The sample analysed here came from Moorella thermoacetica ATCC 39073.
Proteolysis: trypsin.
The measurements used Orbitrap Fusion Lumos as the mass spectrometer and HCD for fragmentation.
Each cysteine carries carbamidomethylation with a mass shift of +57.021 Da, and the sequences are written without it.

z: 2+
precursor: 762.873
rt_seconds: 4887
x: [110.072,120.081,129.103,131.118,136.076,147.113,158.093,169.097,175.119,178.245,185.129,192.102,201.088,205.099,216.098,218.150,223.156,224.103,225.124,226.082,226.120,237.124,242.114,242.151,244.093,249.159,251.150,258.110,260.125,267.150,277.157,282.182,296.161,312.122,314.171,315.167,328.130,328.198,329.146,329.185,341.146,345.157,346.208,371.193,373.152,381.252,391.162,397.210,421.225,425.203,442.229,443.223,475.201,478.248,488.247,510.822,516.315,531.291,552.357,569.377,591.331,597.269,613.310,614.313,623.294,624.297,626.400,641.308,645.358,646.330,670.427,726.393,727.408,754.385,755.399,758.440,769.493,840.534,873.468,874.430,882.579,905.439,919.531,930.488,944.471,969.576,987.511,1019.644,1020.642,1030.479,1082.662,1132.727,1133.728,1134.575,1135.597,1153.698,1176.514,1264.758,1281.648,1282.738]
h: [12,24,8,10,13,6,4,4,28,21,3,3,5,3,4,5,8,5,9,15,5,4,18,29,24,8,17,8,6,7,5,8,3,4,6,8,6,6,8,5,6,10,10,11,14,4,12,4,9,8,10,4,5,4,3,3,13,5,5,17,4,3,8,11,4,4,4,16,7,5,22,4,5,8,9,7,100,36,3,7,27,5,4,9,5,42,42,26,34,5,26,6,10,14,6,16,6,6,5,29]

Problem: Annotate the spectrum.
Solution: y_1 at 147.113, y_2 at 218.150, y_3 at 346.208, y_5 at 516.315, y_6 at 645.358, y_7 at 758.440, y_8 at 873.468, y_9 at 930.488, y_10 at 987.511, y_11 at 1134.575, y_12 at 1281.648, b_2 at 244.093, b_3 at 391.162, y_1-H2O at 129.103, y_3-H2O at 328.198, y_3-NH3 at 329.185, b_2-H2O at 226.082, b_3-H2O at 373.152, a_2 at 216.098, Imm-F at 120.081

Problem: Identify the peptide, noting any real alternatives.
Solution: ENFFGGDLEGIQAK (confident, 99%)
Probable second peptide in the scan: LQEALEAVTPLAIR, charge 2, m/z 762.44; its peaks: y_1 at 175.119, b_2 at 242.151, b_3 at 371.193, b_4 at 442.229, y_5 at 569.377, y_6 at 670.427, b_7 at 755.399, y_7 at 769.493, y_8 at 840.534, y_9 at 969.576, y_10 at 1082.662, y_11 at 1153.698, y_12 at 1282.738